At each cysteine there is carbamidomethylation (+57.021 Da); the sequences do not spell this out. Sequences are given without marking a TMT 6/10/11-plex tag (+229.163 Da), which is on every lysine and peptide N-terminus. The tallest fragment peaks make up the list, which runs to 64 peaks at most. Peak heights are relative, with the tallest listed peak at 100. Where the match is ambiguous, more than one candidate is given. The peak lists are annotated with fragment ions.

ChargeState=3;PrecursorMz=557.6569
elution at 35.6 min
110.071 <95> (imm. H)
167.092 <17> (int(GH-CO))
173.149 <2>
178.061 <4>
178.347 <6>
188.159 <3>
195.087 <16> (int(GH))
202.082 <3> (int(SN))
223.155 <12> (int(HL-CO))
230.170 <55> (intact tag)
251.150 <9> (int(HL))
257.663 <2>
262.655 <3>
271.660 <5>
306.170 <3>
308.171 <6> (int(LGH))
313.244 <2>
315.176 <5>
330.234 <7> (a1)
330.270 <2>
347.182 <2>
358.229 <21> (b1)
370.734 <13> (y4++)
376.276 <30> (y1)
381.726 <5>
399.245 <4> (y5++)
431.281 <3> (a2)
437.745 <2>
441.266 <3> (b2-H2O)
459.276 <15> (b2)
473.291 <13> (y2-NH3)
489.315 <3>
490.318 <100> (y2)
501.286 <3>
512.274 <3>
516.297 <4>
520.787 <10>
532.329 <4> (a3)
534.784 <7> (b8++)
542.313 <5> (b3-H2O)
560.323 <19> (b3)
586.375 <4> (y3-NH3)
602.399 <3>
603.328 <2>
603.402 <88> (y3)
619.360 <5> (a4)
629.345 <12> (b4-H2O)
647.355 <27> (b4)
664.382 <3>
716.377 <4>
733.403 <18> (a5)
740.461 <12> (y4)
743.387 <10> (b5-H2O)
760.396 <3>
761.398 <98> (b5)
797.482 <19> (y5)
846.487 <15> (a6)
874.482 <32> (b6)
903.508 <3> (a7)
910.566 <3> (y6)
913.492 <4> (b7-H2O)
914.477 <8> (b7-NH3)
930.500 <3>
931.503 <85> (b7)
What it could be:
1. QTTSNLGHLNK (prob. 99%)
Chemical formula: C66[13C]8H125N19[15N]2O22 | Monoisotopic mass: 1669.9517 Da | Mass error: -1.7 ppm | Intensity explained: 91% | Bonds covered: 10 of 10 | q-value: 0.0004 | Precursor neutral mass: 1669.949 Da

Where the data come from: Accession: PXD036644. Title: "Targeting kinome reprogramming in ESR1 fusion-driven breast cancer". Species listed for the study: Homo sapiens and Mus musculus. The sample: material: patient-derived xenograft tumor; clinical group: ER-positive breast cancer; fraction: 04. Protein cleavage by trypsin. The measurements used LTQ Orbitrap as the mass spectrometer and HCD for fragmentation.